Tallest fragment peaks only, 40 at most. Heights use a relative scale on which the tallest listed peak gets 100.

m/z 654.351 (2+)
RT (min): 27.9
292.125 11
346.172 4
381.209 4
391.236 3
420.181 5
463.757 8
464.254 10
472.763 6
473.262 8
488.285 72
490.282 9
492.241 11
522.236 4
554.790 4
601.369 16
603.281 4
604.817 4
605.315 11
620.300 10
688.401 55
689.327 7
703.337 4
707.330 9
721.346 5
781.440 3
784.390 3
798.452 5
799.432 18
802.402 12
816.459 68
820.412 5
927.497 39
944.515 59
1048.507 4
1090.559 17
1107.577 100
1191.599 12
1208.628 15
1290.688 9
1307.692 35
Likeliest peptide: VTYQQSLPMLK
Confidence in the match: confident
Intensity explained: 88% | Neutral mass: 1306.687 Da
Peak assignments: y(3) +MLK at 391.236, y(4) +P at 488.285, y(5) +L at 601.369, y(6) +S at 688.401, y(7) +Q at 816.459, y(8) +Q at 944.515, y(8)++ at 472.763, y(9) +Y at 1107.577, y(10) +T at 1208.628, y(10)++ at 604.817, b(4) at 492.241, b(5) +Q at 620.300, b(6) +S at 707.330, b(7) +L at 820.412, b(9) +PM at 1048.507, y(7)-H2O at 798.452, y(7)-NH3 at 799.432, y(8)-NH3 at 927.497, y(8)-H2O++ at 463.757, y(9)-NH3 at 1090.559, y(10)-NH3 at 1191.599, b(3)-H2O at 346.172, b(6)-H2O at 689.327, b(7)-H2O at 802.402, precursor at 1307.692, int(YQ) at 292.125

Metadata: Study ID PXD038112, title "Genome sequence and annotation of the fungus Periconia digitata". The specimen is from Periconia digitata. Mycelium ground in liquid nitrogen, sequential Tris/NaCl/urea/guanidine extraction, reduction, alkylation, trypsin digestion, C18 cleanup; nanoUHPLC timsTOF Pro PASEF DDA, Aurora C18 column, 57 min gradient. Sample conditions: strain: Y3 (CNCM I-4278); material: mycelium. The protease used was trypsin. MS/MS acquired on timsTOF Pro.